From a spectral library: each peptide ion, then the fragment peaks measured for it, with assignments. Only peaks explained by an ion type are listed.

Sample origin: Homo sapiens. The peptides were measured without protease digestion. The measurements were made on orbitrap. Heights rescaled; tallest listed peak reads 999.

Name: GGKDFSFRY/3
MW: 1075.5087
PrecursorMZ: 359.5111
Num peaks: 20
84.082 233 imm. K-NH3
87.056 60 a2
115.051 56 b2
120.081 999 imm. F
136.076 208 imm. Y
182.082 48 y1
207.113 88 FS-CO internal
235.108 41 FS internal
304.176 44 FR internal
321.156 87 y2-NH3
338.183 238 y2
340.161 53 b4-H2O
477.245 296 a5
485.251 679 y3
505.241 111 b5
554.274 46 y4-H2O
572.283 314 y4
719.356 51 y5
834.378 94 y6
1076.520 114 p
Est. probability: 0.99

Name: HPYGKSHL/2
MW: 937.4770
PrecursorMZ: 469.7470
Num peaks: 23
70.066 289 imm. P
84.082 378 imm. K-NH3
86.097 82 imm. L/I
110.072 999 imm. H
136.076 101 imm. Y
186.124 15 GK internal
225.099 48 SH internal
233.129 76 PY-CO internal
235.120 213 b2
251.150 16 y2-H2O
261.124 29 PY internal
269.161 98 y2
318.148 16 PYG internal
356.194 54 y3
380.173 124 b3-H2O
410.217 32 GKSH internal
446.238 34 PYGK internal
541.310 121 y5
670.331 93 b6
704.372 129 y6
789.380 112 b7-H2O
801.428 347 y7
807.391 147 b7
Est. probability: 0.99

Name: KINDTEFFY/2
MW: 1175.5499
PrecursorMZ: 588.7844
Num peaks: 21
84.081 88 imm. K-NH3
86.097 54 imm. L/I
120.081 999 imm. F
136.076 275 imm. Y
182.082 377 y1
267.150 47 FF-CO internal
295.144 12 FF internal
329.150 105 y2
356.231 12 b3
378.169 11 TEF internal
460.171 28 NDTE internal
471.258 25 b4
572.305 12 b5
683.339 14 b6-H2O
701.348 140 b6
820.422 74 a7
830.409 62 b7-H2O
848.418 191 b7
967.492 23 a8
977.478 11 b8-H2O
995.489 31 b8
Est. probability: 0.99

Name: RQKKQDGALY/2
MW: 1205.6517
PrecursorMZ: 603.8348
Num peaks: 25
84.081 93 imm. K-NH3
86.097 250 imm. L/I
101.071 35 imm. Q
136.076 51 imm. Y
157.134 35 AL-CO internal
173.055 21 DG internal
182.081 113 y1
185.130 25 AL internal
242.151 36 GAL internal
244.093 112 QD internal
285.167 57 b2
295.166 196 y2
392.725 31 b6++
413.263 98 b3
541.357 97 b4
669.415 115 b5
767.412 20 b6-NH3
784.437 237 b6
841.463 44 b7
884.512 70 a8
912.498 848 b8
997.596 254 a9
1008.565 173 b9-NH3
1025.585 999 b9
1206.664 851 p
Est. probability: 0.99

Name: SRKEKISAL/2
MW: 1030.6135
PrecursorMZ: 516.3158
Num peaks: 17
84.045 95 imm. E-H2O
84.081 590 imm. K-NH3
86.097 704 imm. L/I
102.055 64 imm. E
132.102 281 y1
203.139 270 y2
227.114 98 b2-NH3
290.171 114 y3
501.279 104 b4
629.377 474 b5
724.443 545 b6-H2O
742.460 760 b6
811.472 76 b7-H2O
829.486 295 b7
872.535 282 a8
882.512 175 b8-H2O
900.527 999 b8
Est. probability: 0.99